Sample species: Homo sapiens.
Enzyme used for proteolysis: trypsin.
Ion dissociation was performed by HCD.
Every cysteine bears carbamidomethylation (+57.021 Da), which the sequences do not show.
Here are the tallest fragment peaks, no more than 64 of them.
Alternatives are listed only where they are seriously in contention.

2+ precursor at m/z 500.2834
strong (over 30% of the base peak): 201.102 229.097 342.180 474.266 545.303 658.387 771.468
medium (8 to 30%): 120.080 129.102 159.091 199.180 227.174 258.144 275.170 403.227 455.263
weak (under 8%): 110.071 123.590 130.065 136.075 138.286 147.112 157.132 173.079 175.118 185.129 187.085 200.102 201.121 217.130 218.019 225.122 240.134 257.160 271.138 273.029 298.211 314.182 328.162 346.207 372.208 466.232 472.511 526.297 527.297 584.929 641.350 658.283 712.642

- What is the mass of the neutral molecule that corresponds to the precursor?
  The expression (m/z − 1.00728) × 2 evaluates to 998.552 Da.

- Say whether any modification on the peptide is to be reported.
  Yes, the peptide is modified: acetylation on the N-terminus.

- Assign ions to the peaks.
    545.303 y6
  658.387 y7
  229.097 b1
  342.180 b2
  201.102 a1
  474.266 y5
  771.468 y8
  403.227 y4
  199.180 int LL-CO
  258.144 y2-NH3
  275.170 y2
  455.263 b3
  129.102 y1-H2O
  227.174 int LL
  159.091 W immonium
  271.138 int AAGA
  257.160 y2-H2O
  314.182 a2
  346.207 y3
  200.102 int AQ
  328.162 int AGAQ
  526.297 b4
  147.112 y1
  298.211 int LLA
  185.129 int LA
  157.132 int LA-CO

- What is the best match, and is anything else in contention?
  * (ac)-WLLAAGAQK [secure]